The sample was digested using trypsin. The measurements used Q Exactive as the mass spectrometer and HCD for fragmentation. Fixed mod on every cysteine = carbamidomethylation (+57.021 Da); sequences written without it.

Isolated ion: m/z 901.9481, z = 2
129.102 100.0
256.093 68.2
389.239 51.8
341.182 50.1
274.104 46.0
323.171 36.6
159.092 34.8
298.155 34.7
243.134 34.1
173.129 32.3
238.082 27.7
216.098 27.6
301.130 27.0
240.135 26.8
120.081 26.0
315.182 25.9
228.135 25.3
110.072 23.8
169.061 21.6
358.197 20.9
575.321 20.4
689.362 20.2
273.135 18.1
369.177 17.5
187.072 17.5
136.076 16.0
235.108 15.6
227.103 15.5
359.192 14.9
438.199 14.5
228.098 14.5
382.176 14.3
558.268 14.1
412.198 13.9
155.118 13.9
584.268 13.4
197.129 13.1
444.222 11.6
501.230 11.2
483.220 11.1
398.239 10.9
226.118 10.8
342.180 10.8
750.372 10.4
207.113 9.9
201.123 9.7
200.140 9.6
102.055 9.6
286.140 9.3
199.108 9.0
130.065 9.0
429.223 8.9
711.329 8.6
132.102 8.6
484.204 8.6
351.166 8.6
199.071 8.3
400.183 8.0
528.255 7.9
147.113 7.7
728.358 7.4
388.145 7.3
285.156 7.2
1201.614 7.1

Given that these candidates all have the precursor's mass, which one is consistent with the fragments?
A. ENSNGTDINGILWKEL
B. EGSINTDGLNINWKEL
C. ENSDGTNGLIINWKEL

Option B.

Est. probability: 99%
Annotation: {"132.102": "y(1) +L", "389.239": "y(3) +KE", "575.321": "y(4) +W", "689.362": "y(5) +N", "1201.614": "y(10)", "187.072": "b(2) +EG", "274.104": "b(3) +S", "501.230": "b(5) +IN", "243.134": "y(2)-18", "169.061": "b(2)-18", "256.093": "b(3)-18", "369.177": "b(4)-18", "483.220": "b(5)-18", "484.204": "b(5)-17", "584.268": "b(6)-18", "102.055": "a(1)", "285.156": "int GLN", "286.140": "int DGL", "342.180": "int NIN", "388.145": "int NTDG", "398.239": "int GLNI", "400.183": "int DGLN", "429.223": "int NWK", "444.222": "int WKE", "528.255": "int NINW", "558.268": "int NWKE", "159.092": "Imm-W"}